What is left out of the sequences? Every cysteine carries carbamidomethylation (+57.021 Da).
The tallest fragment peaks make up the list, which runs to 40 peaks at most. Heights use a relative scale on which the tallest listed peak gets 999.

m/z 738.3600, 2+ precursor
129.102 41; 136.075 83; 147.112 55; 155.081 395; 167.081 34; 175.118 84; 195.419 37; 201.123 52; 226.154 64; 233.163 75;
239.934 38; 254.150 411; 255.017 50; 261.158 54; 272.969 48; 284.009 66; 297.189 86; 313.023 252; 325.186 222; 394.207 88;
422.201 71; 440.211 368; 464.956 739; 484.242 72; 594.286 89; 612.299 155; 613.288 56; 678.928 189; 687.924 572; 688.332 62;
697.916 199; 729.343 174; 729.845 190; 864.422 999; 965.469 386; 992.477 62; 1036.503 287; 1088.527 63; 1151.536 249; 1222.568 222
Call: PGVADATPPWSSYK (99%)
Mods: none; Source protein: Protein phosphatase 1 regulatory inhibitor subunit 16B (PPP1R16B, Q96T49); Residues: 460-473; Organism: Homo sapiens; Neutral mass: 1474.705 Da
Fragment ions: [(129.102, "y1-H2O"), (136.075, "imm. Y"), (147.112, "y1"), (155.081, "b2"), (226.154, "a3"), (254.150, "b3"), (297.189, "a4"), (325.186, "b4"), (422.201, "b5-H2O"), (440.211, "b5"), (484.242, "y4"), (594.286, "b7-H2O"), (612.299, "b7"), (729.343, "p-H2O++"), (729.845, "p-NH3++"), (864.422, "y7"), (965.469, "y8"), (992.477, "b10"), (1036.503, "y9"), (1151.536, "y10"), (1222.568, "y11")]

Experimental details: The sample analysed here came from Homo sapiens. Fragmented using HCD.